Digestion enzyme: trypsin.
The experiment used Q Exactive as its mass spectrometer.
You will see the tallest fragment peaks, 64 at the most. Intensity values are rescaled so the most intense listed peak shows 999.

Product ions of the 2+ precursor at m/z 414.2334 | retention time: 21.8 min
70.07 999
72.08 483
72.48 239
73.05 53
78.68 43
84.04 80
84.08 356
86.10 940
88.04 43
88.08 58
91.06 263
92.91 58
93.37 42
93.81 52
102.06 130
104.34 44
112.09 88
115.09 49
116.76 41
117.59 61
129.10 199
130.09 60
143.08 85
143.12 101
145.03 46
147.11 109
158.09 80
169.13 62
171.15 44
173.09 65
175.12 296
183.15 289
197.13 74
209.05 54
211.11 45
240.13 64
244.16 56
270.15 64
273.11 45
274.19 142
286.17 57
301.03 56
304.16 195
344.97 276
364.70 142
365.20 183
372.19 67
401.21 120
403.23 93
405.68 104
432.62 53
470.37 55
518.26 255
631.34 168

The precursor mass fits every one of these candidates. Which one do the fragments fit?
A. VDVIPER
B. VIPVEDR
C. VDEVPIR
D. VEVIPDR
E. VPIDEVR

The peptide is VPIDEVR (E). The counts of b and y ions that match are 4 for A, 3 for B, 2 for C, 2 for D and 7 for E.

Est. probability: 99%
Peak identities: 70.07 is immonium P; 72.08 is immonium V; 84.04 is immonium E-18; 86.10 is immonium L/I; 88.04 is immonium D; 102.06 is immonium E; 112.09 is immonium R-17; 158.09 is y1-17; 169.13 is a2; 175.12 is y1; 197.13 is b2; 274.19 is y2; 364.70 is y6(2+); 403.23 is y3; 518.26 is y4; 631.34 is y5